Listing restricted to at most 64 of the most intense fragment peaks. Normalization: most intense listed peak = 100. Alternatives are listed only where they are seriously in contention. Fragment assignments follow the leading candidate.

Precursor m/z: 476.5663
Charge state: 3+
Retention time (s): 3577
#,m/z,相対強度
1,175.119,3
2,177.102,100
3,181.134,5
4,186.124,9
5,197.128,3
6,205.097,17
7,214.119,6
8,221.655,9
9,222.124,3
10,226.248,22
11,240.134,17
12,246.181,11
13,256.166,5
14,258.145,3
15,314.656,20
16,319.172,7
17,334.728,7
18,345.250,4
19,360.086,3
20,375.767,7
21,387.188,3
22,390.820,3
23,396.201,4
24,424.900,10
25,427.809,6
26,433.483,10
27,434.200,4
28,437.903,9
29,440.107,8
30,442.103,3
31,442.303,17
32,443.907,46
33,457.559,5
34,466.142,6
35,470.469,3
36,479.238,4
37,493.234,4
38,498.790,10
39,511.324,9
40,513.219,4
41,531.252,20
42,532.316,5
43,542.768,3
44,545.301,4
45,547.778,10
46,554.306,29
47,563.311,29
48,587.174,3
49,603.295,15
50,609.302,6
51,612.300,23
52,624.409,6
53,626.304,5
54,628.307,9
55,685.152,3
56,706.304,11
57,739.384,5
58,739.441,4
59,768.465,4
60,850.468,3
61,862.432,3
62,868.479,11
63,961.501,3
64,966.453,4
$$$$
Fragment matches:
- a2, 177.102
- precursor-H3PO4^3, 443.907
- y10-H3PO4^2, 563.311
- y10^2, 612.300
- b2, 205.097
- internal EK-H2O, 240.134
- y4, 442.303
- y10-H2O^2, 603.295
- y8-H3PO4, 868.479
- y2, 246.181
- b6, 706.304
- y9-H3PO4^2, 498.790
- y9^2, 547.778
- y4^2, 221.655
- y5-H3PO4, 511.324
- y6-H3PO4, 624.409
- y5, 609.302
- y11^3, 457.559
- y5-H3PO4^2, 256.166
- y7-H3PO4, 739.441
- b9-H3PO4^2, 493.234
- y3, 345.250
- y8, 966.453
- internal PV, 197.128
- internal EK, 258.145
- internal EKE, 387.188
- b10-H3PO4^2, 542.768
First choice: GFEKEDLS[Phospho]PVVK
Confidence: very strong
PTMs: phosphorylation on S8
Precursor error: +1.8 ppm
Bond coverage: 9 of 11
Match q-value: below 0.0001

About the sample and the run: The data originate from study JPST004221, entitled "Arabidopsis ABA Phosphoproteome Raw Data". Sample origin: Arabidopsis thaliana. Sample conditions: strain: Col-0; genotype: wild type; material: shoot; treatment: abscisic acid (ABA); dose: 50 µM; time: 90 min; extract: phosphopeptide enrichment (HAMMOC). Proteolysis: trypsin. Peptides were fragmented with HCD and the spectra were recorded on Q Exactive.